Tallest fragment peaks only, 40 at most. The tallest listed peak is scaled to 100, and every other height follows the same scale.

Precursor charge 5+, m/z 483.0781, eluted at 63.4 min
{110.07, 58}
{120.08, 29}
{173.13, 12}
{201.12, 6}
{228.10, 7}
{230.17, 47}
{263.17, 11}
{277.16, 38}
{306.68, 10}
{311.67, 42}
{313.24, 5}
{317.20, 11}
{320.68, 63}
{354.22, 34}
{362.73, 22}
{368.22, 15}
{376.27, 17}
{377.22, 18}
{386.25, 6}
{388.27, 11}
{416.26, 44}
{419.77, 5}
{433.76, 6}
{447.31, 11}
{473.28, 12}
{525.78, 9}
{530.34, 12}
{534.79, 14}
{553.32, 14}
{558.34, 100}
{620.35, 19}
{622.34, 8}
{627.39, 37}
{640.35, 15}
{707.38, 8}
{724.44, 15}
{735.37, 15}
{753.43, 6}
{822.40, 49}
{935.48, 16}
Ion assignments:
110.07: imm(H)
120.08: imm(F)
173.13: internal SL-CO
201.12: internal SL
230.17: tag ion
277.16: b3²⁺
311.67: b4-H2O²⁺
317.20: b1
320.68: b4²⁺
362.73: y5²⁺
368.22: b5-H2O²⁺
376.27: y1
377.22: b5²⁺
388.27: a2
416.26: b2
433.76: b6²⁺
447.31: y2
473.28: internal K[+229.1629]D
525.78: b8-H2O²⁺
530.34: y3
534.79: b8²⁺
553.32: b3
620.35: y13³⁺
622.34: b4-H2O
627.39: y4
640.35: b4
707.38: internal SDFK[+229.1629]
724.44: y5
735.37: internal DFK[+229.1629]D
753.43: b5
Best candidate: [+229.1629]-SVHSLISDFK[+229.1629]DPPT[-18.0106]AK[+229.1629] 0.90
Modified residues: a TMT 6/10/11-plex tag on the N-terminus, a TMT 6/10/11-plex tag on K10, dehydration on T14 and a TMT 6/10/11-plex tag on K16
Error: -11.9 ppm
Explained intensity: 72%
Cleavages seen: 12 of 15
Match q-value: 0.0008
Organism: Mus musculus
Observed mass: 2410.354 Da

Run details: Derived from Mus musculus. Conditions of this sample: run type: fraction series; material: striatum; mixed conditions: vehicle + L-dopa and sitagliptin + L-dopa; fraction: fraction 05. Enzymatic digestion was performed using trypsin. Spectra were acquired by HCD fragmentation; the instrument was Orbitrap Exploris 240.